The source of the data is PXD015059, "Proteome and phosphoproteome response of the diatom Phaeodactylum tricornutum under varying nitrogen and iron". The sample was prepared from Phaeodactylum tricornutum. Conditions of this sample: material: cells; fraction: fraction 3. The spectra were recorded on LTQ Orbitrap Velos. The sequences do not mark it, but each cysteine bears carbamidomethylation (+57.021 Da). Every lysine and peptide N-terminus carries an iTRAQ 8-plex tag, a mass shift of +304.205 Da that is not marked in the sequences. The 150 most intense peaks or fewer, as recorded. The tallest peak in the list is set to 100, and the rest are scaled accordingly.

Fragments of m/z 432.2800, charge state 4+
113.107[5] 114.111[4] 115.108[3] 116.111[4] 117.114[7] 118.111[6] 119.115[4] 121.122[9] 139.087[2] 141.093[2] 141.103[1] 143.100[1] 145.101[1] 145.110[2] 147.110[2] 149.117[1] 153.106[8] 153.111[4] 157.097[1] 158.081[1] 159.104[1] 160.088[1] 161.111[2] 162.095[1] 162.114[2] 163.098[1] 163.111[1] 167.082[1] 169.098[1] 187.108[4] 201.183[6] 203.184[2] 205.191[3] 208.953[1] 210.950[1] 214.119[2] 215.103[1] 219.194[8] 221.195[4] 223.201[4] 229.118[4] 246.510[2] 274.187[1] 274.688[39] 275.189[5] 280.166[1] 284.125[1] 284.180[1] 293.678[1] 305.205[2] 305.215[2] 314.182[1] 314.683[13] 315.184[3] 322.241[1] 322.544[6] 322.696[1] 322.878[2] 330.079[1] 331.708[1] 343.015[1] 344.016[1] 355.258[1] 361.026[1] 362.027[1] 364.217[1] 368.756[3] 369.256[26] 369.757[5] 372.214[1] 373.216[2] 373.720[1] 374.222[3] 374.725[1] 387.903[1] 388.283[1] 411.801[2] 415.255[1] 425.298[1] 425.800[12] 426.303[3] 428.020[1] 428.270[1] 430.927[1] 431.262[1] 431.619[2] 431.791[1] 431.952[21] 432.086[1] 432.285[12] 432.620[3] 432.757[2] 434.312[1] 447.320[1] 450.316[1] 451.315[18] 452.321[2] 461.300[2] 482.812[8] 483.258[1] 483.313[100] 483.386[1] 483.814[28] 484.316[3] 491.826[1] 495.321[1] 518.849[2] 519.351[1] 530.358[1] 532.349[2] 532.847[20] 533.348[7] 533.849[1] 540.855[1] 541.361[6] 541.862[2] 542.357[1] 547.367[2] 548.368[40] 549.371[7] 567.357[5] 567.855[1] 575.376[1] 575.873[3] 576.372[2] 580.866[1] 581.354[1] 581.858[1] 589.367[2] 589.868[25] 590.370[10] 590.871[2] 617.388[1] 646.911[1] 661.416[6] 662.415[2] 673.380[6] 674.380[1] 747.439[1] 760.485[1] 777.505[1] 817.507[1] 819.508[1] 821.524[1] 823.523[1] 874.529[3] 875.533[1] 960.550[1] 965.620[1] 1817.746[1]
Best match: KIDVNPK
Match probability: 0.99
Formula: C57[13C]21H136N19[15N]3O20 | Monoisotopic mass: 1725.0917 Da | Explained intensity: 64% | Cleavages seen: 6 of 6 | Precursor neutral mass: 1725.091 Da
Annotated peaks: 113.107 is tag reporter | 114.111 is tag reporter | 115.108 is tag reporter | 116.111 is tag reporter | 117.114 is tag reporter | 118.111 is tag reporter | 119.115 is tag reporter | 121.122 is tag reporter | 187.108 is internal-DV-CO | 214.119 is internal-VN | 215.103 is internal-DV | 229.118 is internal-ID | 274.688 is y2²⁺ | 275.189 is y2²⁺ isotope | 305.215 is intact tag | 331.708 is y3²⁺ | 369.256 is b1²⁺ | 369.757 is b1²⁺ isotope | 425.800 is b2²⁺ | 426.303 is b2²⁺ isotope | 428.020 is precursor-NH3⁴⁺ | 428.270 is precursor-NH3⁴⁺ isotope | 451.315 is y1 | 452.321 is y1 isotope | 483.313 is b3²⁺ | 483.814 is b3²⁺ isotope | 484.316 is b3²⁺ 2nd isotope | 530.358 is y2-H2O | 532.847 is b4²⁺ | 533.348 is b4²⁺ isotope | 533.849 is b4²⁺ 2nd isotope | 548.368 is y2 | 549.371 is y2 isotope | 580.866 is b5-H2O²⁺ | 581.354 is b5-NH3²⁺ | 581.858 is b5-NH3²⁺ isotope | 589.868 is b5²⁺ | 590.370 is b5²⁺ isotope | 590.871 is b5²⁺ 2nd isotope | 965.620 is b3